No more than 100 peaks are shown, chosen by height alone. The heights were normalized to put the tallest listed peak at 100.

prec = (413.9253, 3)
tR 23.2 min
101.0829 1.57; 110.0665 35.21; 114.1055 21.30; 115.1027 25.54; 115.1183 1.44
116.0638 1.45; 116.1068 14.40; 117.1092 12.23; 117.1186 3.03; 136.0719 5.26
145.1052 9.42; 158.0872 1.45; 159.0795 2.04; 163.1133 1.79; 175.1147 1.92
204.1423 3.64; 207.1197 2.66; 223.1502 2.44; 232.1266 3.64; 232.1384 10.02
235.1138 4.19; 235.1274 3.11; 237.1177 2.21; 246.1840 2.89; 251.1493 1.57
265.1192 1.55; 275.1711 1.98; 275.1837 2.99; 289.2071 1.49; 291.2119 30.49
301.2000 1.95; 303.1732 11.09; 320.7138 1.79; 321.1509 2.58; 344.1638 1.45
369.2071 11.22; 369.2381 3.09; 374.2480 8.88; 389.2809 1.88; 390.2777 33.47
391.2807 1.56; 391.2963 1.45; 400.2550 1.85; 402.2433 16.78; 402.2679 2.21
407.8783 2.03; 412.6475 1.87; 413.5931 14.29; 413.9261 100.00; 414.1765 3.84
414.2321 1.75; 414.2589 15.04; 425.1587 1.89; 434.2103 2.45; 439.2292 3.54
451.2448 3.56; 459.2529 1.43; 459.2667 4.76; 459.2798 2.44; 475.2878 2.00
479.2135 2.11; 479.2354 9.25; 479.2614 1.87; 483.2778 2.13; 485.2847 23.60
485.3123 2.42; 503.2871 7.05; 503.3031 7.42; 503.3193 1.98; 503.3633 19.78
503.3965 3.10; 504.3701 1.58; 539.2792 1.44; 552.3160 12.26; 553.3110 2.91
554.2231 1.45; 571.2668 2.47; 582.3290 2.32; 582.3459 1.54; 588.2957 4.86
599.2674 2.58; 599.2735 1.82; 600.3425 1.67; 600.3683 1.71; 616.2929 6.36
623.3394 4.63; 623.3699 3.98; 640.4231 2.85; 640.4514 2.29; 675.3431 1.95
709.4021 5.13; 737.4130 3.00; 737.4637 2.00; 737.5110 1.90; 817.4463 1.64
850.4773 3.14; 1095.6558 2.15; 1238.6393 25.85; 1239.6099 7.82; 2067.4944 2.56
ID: (itraq4)-SAVTPHIVK(itraq4) (very strong)
Elemental formula: C51[13C]6H98N14[15N]2O14
Calculated monoisotopic mass: 1238.7590 Da
Cleavages seen: 8 of 8
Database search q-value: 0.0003
Residues the ladder does not order: none
Peak identities:
ion	m/z
y1	291.21
y2	390.28
y3	503.36
y4	640.42
y4²⁺	320.71
y5	737.46
y5²⁺	369.24
b1	232.14
b2	303.17
b3	402.24
b4	503.29
b5	600.34
b6	737.41
b6²⁺	369.21
b7	850.48
b8²⁺	475.29
b4-H2O	485.28
b5-H2O	582.33
a1	204.14
a2	275.18
a3	374.25
a6	709.40
parent³⁺	413.93
internal-HI	251.15
reporter	114.11
reporter	115.10
reporter	115.12
reporter	116.11
reporter	117.11
reporter	117.12
y2 isotope	391.28
parent³⁺ isotope	414.26
y3 isotope	504.37

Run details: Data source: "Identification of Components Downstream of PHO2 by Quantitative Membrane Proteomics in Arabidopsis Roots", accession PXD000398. The sample was obtained from Arabidopsis thaliana. Sample conditions: material: root; fraction: SCX fraction 48. The proteins had been digested by trypsin. Note that the instrument was TripleTOF 5600.